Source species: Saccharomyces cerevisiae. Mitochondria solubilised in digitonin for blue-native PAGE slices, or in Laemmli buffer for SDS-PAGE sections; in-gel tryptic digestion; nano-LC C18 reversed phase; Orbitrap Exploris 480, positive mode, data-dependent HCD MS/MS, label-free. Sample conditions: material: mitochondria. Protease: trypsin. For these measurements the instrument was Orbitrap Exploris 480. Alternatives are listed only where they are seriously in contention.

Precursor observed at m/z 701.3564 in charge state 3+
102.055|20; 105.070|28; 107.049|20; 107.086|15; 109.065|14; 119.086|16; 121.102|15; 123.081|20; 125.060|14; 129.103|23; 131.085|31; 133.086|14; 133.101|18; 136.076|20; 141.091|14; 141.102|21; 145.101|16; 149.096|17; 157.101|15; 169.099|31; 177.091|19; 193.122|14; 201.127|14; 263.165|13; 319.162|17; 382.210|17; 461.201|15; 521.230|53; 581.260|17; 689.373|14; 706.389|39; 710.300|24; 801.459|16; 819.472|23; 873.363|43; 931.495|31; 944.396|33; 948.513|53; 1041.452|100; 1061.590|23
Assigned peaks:
ion	m/z
y3 +GDK	319.16
y5 +FD	581.26
y6 +E	710.30
y7 +Y	873.36
y8 +A	944.40
y9 +P	1041.45
y9++	521.23
b4	382.21
b7 +PLN	706.39
b8 +L	819.47
b9 +E	948.51
b10 +I	1061.59
b8-H2O	801.46
b9-NH3	931.50
a1	129.10
PAYE internal	461.20
immonium E	102.06
immonium Y	136.08
Peptide: (+27.99)-KGPAPLNLEIPAYEFDGDK, probability 55%
Neutral mass: 2101.047 Da